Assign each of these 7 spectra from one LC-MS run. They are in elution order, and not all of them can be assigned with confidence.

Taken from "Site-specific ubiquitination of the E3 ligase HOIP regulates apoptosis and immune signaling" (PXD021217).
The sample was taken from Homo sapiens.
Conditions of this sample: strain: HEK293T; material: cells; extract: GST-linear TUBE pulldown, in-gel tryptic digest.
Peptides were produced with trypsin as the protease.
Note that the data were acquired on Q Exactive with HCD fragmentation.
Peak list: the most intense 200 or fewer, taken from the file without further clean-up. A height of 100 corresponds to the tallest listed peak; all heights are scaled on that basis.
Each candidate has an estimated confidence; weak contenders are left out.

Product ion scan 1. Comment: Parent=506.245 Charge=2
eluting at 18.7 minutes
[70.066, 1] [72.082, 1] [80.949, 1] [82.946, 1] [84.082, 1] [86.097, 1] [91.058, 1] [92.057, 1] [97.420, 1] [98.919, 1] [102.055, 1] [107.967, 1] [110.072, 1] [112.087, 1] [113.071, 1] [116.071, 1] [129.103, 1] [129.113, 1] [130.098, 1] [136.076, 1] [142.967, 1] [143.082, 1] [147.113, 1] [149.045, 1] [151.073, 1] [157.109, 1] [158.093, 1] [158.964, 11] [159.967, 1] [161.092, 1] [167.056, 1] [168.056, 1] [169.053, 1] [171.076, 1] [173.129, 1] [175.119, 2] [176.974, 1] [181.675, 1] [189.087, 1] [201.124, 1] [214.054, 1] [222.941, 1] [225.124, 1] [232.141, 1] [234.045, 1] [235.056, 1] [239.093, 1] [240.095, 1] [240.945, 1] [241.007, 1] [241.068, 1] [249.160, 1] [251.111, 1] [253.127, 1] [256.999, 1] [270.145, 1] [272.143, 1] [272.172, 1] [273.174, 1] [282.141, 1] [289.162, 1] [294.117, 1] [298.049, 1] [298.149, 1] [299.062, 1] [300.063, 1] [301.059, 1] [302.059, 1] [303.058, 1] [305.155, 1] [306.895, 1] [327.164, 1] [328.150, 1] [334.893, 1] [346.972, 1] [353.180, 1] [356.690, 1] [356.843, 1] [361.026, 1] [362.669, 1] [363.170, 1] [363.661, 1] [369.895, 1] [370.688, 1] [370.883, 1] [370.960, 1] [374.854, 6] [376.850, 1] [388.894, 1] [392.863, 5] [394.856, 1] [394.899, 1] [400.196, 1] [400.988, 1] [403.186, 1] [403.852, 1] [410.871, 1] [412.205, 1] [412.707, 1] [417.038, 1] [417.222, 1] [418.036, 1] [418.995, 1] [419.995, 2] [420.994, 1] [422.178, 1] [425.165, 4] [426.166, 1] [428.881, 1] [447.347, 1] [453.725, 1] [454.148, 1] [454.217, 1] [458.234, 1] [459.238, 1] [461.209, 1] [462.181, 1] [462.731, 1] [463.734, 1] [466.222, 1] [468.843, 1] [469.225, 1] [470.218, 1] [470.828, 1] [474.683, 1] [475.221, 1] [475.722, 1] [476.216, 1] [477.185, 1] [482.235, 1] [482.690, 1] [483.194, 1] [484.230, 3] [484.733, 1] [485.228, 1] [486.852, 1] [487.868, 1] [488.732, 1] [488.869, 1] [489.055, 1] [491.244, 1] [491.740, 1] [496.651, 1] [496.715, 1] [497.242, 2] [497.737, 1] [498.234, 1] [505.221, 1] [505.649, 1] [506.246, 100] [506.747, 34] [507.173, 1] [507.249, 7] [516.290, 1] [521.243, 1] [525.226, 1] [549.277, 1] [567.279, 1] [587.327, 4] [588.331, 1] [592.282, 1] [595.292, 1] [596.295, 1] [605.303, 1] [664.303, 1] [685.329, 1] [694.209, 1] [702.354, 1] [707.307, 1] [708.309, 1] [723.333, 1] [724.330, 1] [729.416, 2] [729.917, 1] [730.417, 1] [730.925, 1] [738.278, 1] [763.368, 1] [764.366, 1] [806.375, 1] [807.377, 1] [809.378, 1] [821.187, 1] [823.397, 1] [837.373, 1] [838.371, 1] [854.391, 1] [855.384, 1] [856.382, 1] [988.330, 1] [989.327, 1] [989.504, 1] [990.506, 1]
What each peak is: 72.08 Imm-V, 112.09 Imm-R-NH3, 129.11 Imm-R, 157.11 y1-H2O, 158.09 y1-NH3, 161.09 a2, 171.08 b2-H2O, 175.12 y1, 189.09 b2, 232.14 y2, 270.15 b3-H2O, 289.16 y3, 362.67 y7++, 363.17 y7++ 13C, 400.20 y4-NH3, 412.21 y8++, 412.71 y8++ 13C, 417.22 y4, 425.17 b4, 426.17 b4 13C, 453.73 y9-H2O++, 454.22 y9-NH3++, 462.73 y9++, 497.24 precursor-H2O++, 497.74 precursor-NH3++, 498.23 precursor-NH3++ 13C, 506.25 precursor++, 506.75 precursor++ 13C, 507.25 precursor++ 13C2, 516.29 y5, 587.33 y6, 588.33 y6 13C, 707.31 y7-NH3, 708.31 y7-NH3 13C, 723.33 b7, 724.33 y7, 806.38 y8-NH3, 807.38 y8-NH3 13C, 809.38 a9, 823.40 y8, 837.37 b9, 838.37 b9 13C
Leading candidate: STVDAVQGGR with a sodium ion in place of a proton (+21.982 Da) (unlocalised) (fairly confident, 90%)

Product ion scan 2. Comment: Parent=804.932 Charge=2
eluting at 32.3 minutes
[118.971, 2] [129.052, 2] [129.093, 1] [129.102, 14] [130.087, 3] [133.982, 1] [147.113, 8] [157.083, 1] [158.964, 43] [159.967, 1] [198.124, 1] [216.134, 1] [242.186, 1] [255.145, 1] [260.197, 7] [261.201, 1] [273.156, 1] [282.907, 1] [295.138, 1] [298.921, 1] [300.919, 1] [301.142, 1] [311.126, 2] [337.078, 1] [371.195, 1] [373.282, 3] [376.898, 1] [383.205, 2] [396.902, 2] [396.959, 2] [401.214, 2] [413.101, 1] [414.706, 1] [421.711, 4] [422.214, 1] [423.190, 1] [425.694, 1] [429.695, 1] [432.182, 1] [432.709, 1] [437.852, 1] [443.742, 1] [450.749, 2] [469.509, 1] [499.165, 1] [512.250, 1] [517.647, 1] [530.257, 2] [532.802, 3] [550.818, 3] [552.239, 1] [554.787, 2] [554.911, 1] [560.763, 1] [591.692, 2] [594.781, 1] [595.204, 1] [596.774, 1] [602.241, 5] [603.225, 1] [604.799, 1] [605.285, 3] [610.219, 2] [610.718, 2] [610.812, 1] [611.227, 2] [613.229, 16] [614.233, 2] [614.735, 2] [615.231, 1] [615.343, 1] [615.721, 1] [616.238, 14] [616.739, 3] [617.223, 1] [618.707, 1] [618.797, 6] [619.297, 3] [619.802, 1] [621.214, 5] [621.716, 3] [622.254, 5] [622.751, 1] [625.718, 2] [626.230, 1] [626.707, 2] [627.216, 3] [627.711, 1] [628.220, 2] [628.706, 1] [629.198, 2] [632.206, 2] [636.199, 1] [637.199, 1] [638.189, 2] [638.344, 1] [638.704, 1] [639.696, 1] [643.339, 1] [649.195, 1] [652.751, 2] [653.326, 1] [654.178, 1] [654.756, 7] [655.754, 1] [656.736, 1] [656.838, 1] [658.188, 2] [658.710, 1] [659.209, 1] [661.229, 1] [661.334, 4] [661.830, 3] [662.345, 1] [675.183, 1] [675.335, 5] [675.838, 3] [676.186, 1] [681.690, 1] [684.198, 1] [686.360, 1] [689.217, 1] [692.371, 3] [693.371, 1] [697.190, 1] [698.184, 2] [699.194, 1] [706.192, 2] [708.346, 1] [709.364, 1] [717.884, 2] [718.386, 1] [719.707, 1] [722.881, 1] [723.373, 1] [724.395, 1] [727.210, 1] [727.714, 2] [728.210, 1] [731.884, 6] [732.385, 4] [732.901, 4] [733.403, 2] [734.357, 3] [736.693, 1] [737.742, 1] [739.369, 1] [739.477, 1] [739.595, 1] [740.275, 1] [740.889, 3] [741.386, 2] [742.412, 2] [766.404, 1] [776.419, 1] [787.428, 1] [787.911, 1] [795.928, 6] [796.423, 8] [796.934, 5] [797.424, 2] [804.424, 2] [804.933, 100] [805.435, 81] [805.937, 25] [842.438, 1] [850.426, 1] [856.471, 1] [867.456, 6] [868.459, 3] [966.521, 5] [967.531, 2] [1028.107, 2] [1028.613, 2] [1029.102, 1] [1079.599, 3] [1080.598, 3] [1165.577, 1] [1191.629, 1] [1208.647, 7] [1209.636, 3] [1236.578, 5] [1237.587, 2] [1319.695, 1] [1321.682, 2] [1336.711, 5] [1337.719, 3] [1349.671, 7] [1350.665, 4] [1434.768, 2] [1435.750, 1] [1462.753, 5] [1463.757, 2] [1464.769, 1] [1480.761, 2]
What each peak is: 129.10 y1-H2O, 130.09 y1-NH3, 147.11 y1, 242.19 y2-H2O, 260.20 y2, 261.20 y2 13C, 653.33 y5, 675.34 b11++, 675.84 b11++ 13C, 722.88 b12-H2O++, 723.37 b12-NH3++, 724.40 b6-H2O, 731.88 b12++, 732.39 b12++ 13C, 740.89 y12++, 741.39 y12++ 13C, 742.41 b6, 766.40 y6, 795.93 precursor-H2O++, 796.42 precursor-NH3++, 804.93 precursor++, 805.44 precursor++ 13C, 805.94 precursor++ 13C2, 850.43 y7-NH3, 867.46 y7, 868.46 y7 13C, 1321.68 a11, 1349.67 b11, 1350.67 b11 13C, 1462.75 b12, 1463.76 b12 13C, 1464.77 b12 13C2, 1480.76 y12
Leading candidate: KENKELTLENQIK with a sodium ion in place of a proton (+21.982 Da) (unlocalised) (fairly confident, 90%)

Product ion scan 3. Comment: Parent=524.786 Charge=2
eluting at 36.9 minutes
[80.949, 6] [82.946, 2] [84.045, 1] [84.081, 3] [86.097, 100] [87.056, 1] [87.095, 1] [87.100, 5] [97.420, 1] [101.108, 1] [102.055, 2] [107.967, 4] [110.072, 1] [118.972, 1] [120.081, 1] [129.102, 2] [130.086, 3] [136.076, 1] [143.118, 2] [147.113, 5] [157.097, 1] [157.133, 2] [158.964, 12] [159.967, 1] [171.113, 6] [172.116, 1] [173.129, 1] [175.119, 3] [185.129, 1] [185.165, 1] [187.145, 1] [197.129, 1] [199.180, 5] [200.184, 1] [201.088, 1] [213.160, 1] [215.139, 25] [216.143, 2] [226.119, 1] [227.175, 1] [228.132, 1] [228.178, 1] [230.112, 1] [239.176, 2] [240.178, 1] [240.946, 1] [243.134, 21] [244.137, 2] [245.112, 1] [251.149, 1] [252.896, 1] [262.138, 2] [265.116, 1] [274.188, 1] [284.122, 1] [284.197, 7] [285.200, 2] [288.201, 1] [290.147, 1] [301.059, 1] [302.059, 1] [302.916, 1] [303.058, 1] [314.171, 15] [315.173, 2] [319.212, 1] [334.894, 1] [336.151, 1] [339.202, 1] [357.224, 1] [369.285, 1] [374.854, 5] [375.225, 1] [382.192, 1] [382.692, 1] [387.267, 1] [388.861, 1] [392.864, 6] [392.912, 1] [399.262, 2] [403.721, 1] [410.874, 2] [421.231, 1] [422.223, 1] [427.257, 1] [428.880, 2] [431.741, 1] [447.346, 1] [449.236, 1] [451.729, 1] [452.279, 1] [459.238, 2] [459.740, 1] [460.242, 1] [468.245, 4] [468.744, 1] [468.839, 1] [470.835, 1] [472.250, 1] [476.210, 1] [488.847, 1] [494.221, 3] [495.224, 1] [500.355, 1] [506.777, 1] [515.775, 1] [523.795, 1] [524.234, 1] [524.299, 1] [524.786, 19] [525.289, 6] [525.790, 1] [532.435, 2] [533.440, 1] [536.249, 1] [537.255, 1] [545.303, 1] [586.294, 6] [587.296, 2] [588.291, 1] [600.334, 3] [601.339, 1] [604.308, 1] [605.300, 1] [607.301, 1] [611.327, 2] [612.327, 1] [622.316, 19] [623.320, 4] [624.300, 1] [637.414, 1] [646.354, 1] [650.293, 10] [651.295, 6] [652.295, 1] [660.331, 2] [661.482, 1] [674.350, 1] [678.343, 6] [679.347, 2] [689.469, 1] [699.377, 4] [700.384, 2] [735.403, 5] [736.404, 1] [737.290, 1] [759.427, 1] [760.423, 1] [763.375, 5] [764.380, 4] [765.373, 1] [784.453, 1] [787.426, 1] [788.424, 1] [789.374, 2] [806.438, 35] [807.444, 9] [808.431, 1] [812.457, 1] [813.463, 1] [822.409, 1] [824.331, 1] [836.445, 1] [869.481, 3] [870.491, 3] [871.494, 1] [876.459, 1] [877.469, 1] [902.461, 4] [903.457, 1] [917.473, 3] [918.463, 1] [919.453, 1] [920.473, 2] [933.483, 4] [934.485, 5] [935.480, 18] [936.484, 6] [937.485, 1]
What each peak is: no assignments
Leading candidate: not identified

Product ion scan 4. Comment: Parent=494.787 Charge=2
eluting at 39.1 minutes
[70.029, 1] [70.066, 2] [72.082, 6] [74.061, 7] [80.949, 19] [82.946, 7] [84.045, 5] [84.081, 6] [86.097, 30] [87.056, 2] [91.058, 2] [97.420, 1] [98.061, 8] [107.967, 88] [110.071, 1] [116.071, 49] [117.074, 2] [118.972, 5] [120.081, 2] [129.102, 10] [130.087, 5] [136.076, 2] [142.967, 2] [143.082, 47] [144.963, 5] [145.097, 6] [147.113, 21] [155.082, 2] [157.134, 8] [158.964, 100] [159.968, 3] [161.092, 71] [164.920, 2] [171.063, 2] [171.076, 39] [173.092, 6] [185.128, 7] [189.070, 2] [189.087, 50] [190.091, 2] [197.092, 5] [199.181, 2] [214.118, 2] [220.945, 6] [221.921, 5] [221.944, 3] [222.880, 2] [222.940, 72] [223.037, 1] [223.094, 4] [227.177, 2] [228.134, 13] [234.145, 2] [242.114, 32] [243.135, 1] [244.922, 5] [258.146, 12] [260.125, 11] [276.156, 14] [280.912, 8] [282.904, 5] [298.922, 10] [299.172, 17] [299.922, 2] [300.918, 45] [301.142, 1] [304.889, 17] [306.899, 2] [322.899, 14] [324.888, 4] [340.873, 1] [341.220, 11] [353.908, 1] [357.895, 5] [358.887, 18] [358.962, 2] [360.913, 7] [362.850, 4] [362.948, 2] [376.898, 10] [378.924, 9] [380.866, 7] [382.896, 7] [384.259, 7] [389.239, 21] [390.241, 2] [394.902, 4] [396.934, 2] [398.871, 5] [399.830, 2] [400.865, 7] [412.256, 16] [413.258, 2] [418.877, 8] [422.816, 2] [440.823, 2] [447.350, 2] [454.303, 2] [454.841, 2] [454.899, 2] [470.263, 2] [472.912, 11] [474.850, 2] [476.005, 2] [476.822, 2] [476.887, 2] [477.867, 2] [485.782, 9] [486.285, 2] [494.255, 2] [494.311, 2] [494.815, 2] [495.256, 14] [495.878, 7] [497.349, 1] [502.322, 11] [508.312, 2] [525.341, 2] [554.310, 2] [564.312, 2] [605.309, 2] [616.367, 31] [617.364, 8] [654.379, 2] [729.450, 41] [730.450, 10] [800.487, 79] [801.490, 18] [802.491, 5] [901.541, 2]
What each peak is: 74.06 Imm-T, 84.05 Imm-E-H2O, 84.08 Imm-K-NH3, 86.10 Imm-L/I, 87.06 Imm-N, 129.10 y1-H2O, 130.09 y1-NH3, 147.11 y1, 161.09 a2, 171.08 b2-H2O, 189.09 b2, 190.09 b2 13C, 242.11 b3-H2O, 258.15 y2-H2O, 260.13 b3, 276.16 y2, 299.17 internal ALN, 341.22 internal LNI, 389.24 y3, 390.24 y3 13C, 412.26 internal ALNI, 413.26 internal ALNI 13C, 454.30 internal LNIL, 470.26 internal NILE, 485.78 precursor-H2O++, 486.29 precursor-H2O++ 13C, 502.32 y4, 616.37 y5, 729.45 y6, 730.45 y6 13C, 800.49 y7, 801.49 y7 13C, 802.49 y7 13C2, 901.54 y8
Leading candidate: STALNILEK (confident, 99%)

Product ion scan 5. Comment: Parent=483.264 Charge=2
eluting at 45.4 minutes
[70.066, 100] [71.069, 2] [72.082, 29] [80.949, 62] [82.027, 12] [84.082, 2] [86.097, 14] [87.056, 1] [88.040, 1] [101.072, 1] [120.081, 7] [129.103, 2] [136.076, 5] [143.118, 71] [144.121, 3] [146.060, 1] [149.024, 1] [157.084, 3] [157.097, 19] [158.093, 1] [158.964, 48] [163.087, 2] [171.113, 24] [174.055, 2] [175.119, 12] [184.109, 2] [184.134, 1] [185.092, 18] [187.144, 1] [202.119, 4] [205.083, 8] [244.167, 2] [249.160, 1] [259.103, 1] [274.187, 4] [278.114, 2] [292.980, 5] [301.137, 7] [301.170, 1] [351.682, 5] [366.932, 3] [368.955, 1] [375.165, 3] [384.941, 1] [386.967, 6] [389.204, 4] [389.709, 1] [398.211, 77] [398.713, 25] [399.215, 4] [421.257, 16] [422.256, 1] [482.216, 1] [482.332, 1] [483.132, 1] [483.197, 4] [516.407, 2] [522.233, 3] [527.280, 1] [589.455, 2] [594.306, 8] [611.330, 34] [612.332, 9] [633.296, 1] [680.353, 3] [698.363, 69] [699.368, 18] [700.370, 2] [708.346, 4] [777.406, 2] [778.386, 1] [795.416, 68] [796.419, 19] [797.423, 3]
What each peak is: 70.07 Imm-P, 71.07 Imm-P 13C, 72.08 Imm-V, 120.08 Imm-F, 143.12 a2, 144.12 a2 13C, 157.10 internal PS-CO, 158.09 y1-NH3, 171.11 b2, 175.12 y1, 185.09 internal PS, 274.19 y2, 278.11 internal SW(kyn), 375.17 internal PSW(kyn), 389.20 y6-H2O++, 389.71 y6-H2O++ 13C, 398.21 y6++, 398.71 y6++ 13C, 399.22 y6++ 13C2, 421.26 y3, 522.23 internal PSW(kyn)F, 594.31 y4-NH3, 611.33 y4, 612.33 y4 13C, 680.35 y5-H2O, 698.36 y5, 699.37 y5 13C, 700.37 y5 13C2, 777.41 y6-H2O, 778.39 y6-NH3, 795.42 y6, 796.42 y6 13C, 797.42 y6 13C2
Leading candidate: AVPSW(kyn)FVR (fairly confident, 90%)

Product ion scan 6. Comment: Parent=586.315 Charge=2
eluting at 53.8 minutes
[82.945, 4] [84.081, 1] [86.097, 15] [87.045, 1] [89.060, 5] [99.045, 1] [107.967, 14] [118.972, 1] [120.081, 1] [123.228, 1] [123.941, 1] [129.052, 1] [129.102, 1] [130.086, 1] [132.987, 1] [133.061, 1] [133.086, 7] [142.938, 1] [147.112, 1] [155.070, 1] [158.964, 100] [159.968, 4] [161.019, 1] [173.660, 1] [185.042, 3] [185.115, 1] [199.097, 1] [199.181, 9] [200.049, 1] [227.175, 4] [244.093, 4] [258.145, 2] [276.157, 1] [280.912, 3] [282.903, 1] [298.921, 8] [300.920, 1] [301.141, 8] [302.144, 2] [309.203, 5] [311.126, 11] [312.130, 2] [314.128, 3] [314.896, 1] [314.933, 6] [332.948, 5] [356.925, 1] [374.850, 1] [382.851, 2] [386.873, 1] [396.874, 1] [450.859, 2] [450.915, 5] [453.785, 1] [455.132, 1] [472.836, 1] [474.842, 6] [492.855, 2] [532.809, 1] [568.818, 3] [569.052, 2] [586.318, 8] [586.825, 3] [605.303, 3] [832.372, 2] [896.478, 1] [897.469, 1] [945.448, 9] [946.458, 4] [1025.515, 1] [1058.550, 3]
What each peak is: 84.08 Imm-K-NH3, 86.10 Imm-L/I, 129.10 y1-H2O, 130.09 y1-NH3, 147.11 y1, 199.18 a2, 227.18 b2, 258.15 y2-H2O, 276.16 y2, 586.32 precursor++, 586.83 precursor++ 13C, 832.37 y6, 896.48 b7, 945.45 y7, 946.46 y7 13C, 1025.52 b8, 1058.55 y8
Leading candidate: LLLEYLEEK plus a sodium ion in place of a proton (+21.982 Da), site not determined (leaning, 65%)

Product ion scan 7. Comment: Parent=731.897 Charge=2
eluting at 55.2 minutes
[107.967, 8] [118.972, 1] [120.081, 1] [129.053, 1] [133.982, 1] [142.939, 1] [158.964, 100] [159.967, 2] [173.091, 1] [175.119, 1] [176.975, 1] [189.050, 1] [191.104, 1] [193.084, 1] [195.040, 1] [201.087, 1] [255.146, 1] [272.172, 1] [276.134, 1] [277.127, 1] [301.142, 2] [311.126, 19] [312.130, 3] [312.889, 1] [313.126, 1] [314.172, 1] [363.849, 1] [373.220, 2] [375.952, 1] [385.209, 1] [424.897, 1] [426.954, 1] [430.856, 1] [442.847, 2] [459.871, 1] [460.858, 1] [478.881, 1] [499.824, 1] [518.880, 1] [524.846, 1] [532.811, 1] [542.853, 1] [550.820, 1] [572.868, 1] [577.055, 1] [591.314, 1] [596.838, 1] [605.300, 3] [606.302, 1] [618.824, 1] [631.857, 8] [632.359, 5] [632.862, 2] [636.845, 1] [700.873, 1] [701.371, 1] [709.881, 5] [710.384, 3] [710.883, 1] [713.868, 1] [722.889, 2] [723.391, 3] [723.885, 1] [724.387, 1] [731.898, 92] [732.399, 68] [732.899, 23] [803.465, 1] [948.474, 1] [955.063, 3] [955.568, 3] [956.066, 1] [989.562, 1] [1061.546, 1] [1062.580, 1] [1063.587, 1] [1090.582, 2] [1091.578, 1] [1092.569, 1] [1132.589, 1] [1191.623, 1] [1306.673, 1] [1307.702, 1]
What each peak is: 173.09 a2, 175.12 y1, 201.09 b2, 255.15 y2-NH3, 272.17 y2, 314.17 b3, 373.22 y3, 385.21 b4, 631.86 y11++, 632.36 y11++ 13C, 632.86 y11++ 13C2, 722.89 precursor-H2O++, 723.39 precursor-NH3++, 731.90 precursor++, 732.40 precursor++ 13C, 732.90 precursor++ 13C2, 948.47 y8-NH3, 1062.58 a10, 1063.59 a10 13C, 1090.58 b10, 1091.58 b10 13C, 1132.59 y10-NH3, 1191.62 b11
Leading candidate: AELALSLLQETPR, carrying a sodium ion in place of a proton (+21.982 Da) at an undetermined site (tentative, 40%)